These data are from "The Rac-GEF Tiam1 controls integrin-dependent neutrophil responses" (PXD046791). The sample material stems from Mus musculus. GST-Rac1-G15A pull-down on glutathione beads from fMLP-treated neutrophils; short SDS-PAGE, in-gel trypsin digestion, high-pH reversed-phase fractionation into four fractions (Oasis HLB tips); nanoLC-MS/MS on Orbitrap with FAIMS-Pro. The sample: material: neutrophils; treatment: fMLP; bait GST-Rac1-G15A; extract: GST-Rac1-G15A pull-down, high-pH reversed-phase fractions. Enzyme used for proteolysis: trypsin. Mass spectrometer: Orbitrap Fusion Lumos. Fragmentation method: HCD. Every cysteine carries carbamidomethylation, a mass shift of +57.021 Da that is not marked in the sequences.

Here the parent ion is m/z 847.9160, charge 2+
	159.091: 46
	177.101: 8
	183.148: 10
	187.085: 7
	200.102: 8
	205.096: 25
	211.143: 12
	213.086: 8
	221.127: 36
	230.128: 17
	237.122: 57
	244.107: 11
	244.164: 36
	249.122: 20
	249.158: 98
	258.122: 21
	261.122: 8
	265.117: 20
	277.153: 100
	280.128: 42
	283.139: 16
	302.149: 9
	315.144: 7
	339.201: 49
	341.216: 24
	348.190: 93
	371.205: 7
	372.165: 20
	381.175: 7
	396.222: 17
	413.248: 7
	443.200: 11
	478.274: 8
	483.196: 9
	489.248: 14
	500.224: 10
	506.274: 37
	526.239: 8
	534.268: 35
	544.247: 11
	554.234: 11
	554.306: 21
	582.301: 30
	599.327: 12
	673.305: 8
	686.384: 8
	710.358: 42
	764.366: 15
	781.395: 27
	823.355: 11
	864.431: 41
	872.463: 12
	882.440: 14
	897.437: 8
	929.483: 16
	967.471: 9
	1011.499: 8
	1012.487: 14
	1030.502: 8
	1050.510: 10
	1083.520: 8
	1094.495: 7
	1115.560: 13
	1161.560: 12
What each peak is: b2 277.153, a2 249.158, b3 348.190, PLQ internal 339.201, immonium W 159.091, y3 280.128, PLQGWQ internal 710.358, a4 506.274, b4 534.268, PLQGW internal 582.301, QGW internal 372.165, PLQG internal 396.222, b8 929.483, b9 1115.560, b7 872.463, y11 1161.560, GWQA internal 443.200, QGWQ internal 500.224, IAW internal 371.205, y4 381.175
Call: YIAWPLQGWQATFGG 99%
Calculated mass: 1693.8253 Da; Share of listed intensity explained: 51%; Cleavages seen: 8 of 14; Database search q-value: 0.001; Taxon: Schistosoma japonicum; Termini: one end was not made by the enzyme; Order not fixed by the main ion series: Y1-I2, P5-Q7, Q10-A11, F13-G15